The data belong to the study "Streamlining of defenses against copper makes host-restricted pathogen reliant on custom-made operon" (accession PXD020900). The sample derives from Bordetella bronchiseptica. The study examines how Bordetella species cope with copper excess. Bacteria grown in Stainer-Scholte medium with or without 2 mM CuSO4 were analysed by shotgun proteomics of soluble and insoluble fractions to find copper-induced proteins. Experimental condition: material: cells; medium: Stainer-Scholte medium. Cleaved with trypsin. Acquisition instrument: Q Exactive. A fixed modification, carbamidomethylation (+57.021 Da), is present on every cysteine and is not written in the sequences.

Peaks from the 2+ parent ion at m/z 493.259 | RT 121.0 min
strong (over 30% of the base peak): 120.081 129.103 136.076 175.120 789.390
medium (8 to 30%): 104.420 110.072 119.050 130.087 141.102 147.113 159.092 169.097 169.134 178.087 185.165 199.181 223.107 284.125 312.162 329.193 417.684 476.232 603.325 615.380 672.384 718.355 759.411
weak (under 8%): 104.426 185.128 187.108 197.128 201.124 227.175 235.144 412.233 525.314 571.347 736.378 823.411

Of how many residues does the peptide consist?
Length: 8 residues.

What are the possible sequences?
VPADWLER, probability 95%

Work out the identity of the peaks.
159.092 is W immonium | 169.134 is a2 | 175.120 is y1 | 197.128 is b2 | 284.125 is int PAD | 603.325 is y4 | 718.355 is y5 | 789.390 is y6
Likely also present: YSFLM(ox)PGR (2+, m/z 493.74): 329.193 is y3 | 476.232 is y4 | 736.378 is y6 | 823.411 is y7